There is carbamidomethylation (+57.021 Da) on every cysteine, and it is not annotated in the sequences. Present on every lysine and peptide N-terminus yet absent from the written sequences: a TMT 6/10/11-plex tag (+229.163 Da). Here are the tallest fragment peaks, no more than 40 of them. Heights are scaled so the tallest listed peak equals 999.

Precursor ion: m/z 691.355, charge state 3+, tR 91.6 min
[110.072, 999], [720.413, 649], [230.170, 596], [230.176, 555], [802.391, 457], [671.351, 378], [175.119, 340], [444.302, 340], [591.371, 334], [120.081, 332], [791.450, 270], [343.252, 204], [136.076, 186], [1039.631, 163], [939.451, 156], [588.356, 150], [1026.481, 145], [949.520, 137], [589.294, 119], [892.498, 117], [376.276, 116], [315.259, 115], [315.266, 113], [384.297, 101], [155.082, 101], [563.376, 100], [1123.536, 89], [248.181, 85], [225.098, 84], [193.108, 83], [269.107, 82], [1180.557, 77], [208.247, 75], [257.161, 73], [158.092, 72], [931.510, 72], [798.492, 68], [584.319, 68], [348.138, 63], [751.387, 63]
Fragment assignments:
110.072	imm(H)
120.081	imm(F)
136.076	imm(Y)
155.082	internal GP
158.092	y1-NH3
175.119	y1
225.098	internal SH
230.170	tag ion
257.161	y2-NH3
269.107	internal HM
315.259	a1
343.252	b1
444.302	b2
563.376	a3
584.319	y4
591.371	b3
671.351	y5
720.413	b4
791.450	b5
802.391	y6
892.498	b6
931.510	b7-H2O
939.451	y7
949.520	b7
1026.481	y8
1123.536	y9
1180.557	y10
Sequence: LTFEATGPSHMSFYVR
Certainty: firm
Modifications: only the fixed ones
Calculated mass: 2071.0400 Da
Intensity explained: 79%
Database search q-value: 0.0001
Protein match: Endoplasmic reticulum metallopeptidase 1 (ERMP1, Q7Z2K6)
Position in protein: 790-805
Organism: Homo sapiens
Measured neutral mass: 2071.043 Da
Residues the ladder does not order: F13-V15

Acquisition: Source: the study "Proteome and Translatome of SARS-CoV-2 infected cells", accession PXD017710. The origin of the sample is Homo sapiens. The sample: run type: fraction series; material: cells; fraction: 8. The proteins had been digested by trypsin. The peptide ions were fragmented by HCD; the mass spectrometer was Q Exactive HF.